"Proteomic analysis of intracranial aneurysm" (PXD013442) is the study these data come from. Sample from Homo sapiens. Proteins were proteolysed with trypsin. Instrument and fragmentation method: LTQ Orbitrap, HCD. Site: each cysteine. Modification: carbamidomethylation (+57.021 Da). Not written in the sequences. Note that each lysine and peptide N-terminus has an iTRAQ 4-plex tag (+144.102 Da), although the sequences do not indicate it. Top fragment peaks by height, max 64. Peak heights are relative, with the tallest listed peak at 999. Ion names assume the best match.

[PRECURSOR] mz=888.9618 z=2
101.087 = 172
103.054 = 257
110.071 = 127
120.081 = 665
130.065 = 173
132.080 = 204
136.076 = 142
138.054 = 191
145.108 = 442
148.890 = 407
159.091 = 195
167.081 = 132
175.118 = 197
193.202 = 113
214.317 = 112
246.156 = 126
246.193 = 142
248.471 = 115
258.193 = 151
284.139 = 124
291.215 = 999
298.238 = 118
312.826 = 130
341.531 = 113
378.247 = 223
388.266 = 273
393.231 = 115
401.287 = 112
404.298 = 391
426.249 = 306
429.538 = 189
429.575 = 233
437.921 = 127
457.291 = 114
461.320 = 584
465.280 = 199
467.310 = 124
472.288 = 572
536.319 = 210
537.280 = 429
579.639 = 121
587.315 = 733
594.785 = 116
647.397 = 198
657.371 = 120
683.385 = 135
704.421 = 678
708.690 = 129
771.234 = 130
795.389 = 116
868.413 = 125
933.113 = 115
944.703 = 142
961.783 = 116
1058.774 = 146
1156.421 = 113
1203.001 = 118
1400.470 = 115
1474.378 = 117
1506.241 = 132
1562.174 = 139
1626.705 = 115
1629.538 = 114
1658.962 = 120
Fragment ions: y1 +K = 291.215 | y2 +L = 404.298 | y3 +G = 461.320 | y4 +W = 647.397 | y5 +G = 704.421 | b1 +I = 258.193 | b3 +VD = 472.288 | b4 +D = 587.315 | imm(W) = 159.091 | cleaved tag = 145.108
Peptide call: IVDDWANDGWGLK - very high, 99%
Theoretical neutral mass: 1775.9086 Da; Error: +0.2 ppm; Matched intensity: 35%; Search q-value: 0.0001; Taxon: Homo sapiens; Neutral mass: 1775.909 Da